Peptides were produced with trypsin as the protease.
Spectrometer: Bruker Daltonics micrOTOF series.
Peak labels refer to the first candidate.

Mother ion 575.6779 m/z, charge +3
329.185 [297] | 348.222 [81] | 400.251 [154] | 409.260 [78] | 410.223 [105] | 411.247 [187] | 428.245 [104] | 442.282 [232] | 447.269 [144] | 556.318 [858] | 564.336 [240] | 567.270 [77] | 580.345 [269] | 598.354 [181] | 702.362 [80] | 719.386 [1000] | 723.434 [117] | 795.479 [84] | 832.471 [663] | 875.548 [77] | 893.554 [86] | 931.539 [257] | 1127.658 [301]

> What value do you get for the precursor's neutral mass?
M = (m/z − 1.00728) × 3 = 1724.012 Da.

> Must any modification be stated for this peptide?
None to report.

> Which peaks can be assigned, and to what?
442.282 is y4+ | 556.318 is y5+ | 719.386 is y6+ | 832.471 is y7+ | 931.539 is y8+ | 1127.658 is y10+ | 564.336 is y10++ | 329.185 is b4+ | 428.245 is b5+ | 598.354 is b7+ | 893.554 is b10+ | 702.362 is y6-NH3+ | 580.345 is b7-H2O+ | 875.548 is b10-H2O+

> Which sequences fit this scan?
AVASVGLPVVLYNIPGR (99%)